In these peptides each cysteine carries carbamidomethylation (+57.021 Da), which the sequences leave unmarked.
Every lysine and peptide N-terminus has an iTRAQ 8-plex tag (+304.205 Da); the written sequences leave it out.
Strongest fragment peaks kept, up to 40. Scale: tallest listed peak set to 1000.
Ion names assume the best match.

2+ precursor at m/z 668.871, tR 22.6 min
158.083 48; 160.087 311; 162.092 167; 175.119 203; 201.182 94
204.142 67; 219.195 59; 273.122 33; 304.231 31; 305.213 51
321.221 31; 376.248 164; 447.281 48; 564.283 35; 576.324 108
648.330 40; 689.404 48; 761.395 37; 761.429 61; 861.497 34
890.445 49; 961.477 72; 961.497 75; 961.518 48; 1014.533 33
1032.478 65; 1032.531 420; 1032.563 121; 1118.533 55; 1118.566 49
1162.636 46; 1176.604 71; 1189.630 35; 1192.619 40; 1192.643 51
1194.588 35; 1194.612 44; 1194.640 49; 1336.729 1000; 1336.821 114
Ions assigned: y1 175.119, y6 648.330, y7 761.429, y8 890.445, y9 961.497, b1 376.248, b2 447.281, b3 576.324, b4 689.404, b6 861.497, b9 1162.636, y2-NH3 273.122, prec 1336.729, intact tag 305.213
Top hit: AAEITASVDR, 99%
Bonds covered: 6 of 9 | Protein: Tetraspanin-11 (Tspan11, Q9D1D1) | Organism: Mus musculus | Residues whose order the peaks leave open: T5-A6, S7-D9

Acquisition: Organism(s): Mus musculus. The sample: material: cultured fibroblast cells; time: 24 h treatment; medium: DMEM with 10% fetal bovine serum; mixed in run: normal NIH-3T3 and Ras-transformed NIH-3T3 cells treated with vehicle (DMSO), geldanamycin, PU-H71 or pochoxime A. Proteins were digested with trypsin. Run on TripleTOF 5600.